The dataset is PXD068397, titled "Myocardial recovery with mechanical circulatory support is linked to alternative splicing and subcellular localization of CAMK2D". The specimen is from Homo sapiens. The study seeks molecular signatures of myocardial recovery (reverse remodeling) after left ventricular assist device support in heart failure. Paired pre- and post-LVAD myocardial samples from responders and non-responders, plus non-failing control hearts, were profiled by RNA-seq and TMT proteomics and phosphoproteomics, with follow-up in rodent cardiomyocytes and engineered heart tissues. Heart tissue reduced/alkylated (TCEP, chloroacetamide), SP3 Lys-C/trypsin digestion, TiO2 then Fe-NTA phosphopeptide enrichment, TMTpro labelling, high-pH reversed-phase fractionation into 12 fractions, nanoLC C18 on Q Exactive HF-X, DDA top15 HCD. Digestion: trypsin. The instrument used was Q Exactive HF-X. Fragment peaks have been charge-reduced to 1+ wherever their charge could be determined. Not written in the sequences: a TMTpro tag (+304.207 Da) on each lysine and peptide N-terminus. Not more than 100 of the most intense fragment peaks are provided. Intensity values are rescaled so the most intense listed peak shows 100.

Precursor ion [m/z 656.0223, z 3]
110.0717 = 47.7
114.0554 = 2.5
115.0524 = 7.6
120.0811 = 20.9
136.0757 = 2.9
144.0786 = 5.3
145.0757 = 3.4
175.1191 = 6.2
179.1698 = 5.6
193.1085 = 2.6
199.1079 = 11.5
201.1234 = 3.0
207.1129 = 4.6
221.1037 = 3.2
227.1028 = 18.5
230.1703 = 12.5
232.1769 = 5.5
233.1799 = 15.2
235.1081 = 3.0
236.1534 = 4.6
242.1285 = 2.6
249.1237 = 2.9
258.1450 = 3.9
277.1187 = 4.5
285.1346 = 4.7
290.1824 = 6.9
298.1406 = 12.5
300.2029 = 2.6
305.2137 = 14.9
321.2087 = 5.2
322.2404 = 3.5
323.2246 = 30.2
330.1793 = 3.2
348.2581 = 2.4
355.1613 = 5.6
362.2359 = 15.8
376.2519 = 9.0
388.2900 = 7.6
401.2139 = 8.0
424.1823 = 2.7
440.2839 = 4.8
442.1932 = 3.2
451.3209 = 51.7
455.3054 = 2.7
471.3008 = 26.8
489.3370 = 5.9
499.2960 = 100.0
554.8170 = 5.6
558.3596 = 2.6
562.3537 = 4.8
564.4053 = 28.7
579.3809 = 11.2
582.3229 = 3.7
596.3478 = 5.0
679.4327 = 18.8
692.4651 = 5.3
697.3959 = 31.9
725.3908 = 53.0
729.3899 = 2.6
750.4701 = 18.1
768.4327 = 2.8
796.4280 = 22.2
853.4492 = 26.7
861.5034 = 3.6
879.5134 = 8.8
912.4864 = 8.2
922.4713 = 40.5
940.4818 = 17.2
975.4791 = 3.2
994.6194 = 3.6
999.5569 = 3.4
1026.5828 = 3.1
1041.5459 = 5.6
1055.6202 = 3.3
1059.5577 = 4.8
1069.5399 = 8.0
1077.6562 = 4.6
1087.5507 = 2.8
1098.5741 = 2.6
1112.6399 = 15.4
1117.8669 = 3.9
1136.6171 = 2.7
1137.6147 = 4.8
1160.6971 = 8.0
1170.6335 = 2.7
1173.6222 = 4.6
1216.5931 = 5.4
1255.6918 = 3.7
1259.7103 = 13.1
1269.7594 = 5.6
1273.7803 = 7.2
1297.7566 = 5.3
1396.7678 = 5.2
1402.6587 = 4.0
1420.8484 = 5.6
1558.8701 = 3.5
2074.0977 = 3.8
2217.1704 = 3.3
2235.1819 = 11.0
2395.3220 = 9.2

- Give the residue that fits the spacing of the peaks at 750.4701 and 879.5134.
  The peaks are 129.0433 apart, matching glutamate (E) with residue mass 129.0426.

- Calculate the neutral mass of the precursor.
  1965.045 Da, from (m/z − 1.00728) × 3.

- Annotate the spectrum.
  110.0717 -> Imm-H | 120.0811 -> Imm-F | 199.1079 -> int PE-CO | 207.1129 -> int SF-CO | 227.1028 -> int PE | 235.1081 -> int SF | 249.1237 -> int FE-CO | 277.1187 -> int FE | 298.1406 -> int PEA | 305.2137 -> intact tag | 355.1613 -> int PEAG | 362.2359 -> b1 | 442.1932 -> int PEAGS | 451.3209 -> y1 | 471.3008 -> a2 | 499.2960 -> b2 | 564.4053 -> y2 | 596.3478 -> b3 | 679.4327 -> y3 | 697.3959 -> a4 | 725.3908 -> b4 | 750.4701 -> y4 | 768.4327 -> a5 | 796.4280 -> b5 | 853.4492 -> b6 | 861.5034 -> y5-H2O | 879.5134 -> y5 | 912.4864 -> a7 | 922.4713 -> b7-H2O | 940.4818 -> b7 | 1026.5828 -> y6 | 1059.5577 -> a8 | 1069.5399 -> b8-H2O | 1087.5507 -> b8 | 1170.6335 -> y8 | 1216.5931 -> b9 | 1402.6587 -> b11

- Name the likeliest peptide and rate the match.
  1. GHPEAGSFEADLK	99%